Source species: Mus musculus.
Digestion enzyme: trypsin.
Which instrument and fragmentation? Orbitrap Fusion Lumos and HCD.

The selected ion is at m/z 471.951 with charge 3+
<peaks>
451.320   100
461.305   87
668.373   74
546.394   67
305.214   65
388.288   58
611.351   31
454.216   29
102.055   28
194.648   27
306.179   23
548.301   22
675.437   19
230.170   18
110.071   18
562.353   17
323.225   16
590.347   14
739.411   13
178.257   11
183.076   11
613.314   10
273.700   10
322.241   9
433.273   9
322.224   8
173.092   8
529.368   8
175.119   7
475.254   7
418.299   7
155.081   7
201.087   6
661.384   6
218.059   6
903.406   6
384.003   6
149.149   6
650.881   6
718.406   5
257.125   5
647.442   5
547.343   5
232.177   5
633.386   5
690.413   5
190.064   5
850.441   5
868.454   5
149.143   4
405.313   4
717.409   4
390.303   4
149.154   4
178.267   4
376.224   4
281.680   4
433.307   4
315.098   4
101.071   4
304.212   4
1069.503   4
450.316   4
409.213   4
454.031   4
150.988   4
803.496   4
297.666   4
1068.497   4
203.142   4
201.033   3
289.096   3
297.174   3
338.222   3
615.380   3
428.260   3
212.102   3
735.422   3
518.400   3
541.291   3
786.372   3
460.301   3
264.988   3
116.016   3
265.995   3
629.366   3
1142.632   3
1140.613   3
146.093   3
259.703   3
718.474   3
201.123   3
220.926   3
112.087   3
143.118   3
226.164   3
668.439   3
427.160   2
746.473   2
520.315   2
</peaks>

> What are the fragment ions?
451.320 y1 +K(+304.21), 226.164 y1^2, 611.351 y2 +C(+57.02), 306.179 y2^2, 668.373 y3 +G, 739.411 y4 +A, 868.454 y5 +E, 650.881 y6^2 +K(+304.21), 546.394 b2 +LK(+304.21), 273.700 b2^2, 675.437 b3 +E, 338.222 b3^2, 746.473 b4 +A, 803.496 b5 +G, 433.307 y1-H2O, 297.666 y2-NH3^2, 850.441 y5-H2O, 529.368 b2-NH3, 518.400 a2, 647.442 a3, 718.474 a4, 289.096 internal AGC(+57.02), 615.380 internal K(+304.21)EA-H2O, 633.386 internal K(+304.21)EA, 690.413 internal K(+304.21)EAG, 102.055 imm. E, 305.214 whole tag

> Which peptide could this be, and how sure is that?
LK(+304.21)EAGC(+57.02)K(+304.21)
Certainty: firm, 99%
Lower-ranked matches: none found

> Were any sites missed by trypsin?
The peptide has 1, after K2.

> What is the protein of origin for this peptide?
C->U-editing enzyme APOBEC-2 (Apobec2, Q9WV35), residues 169 to 175.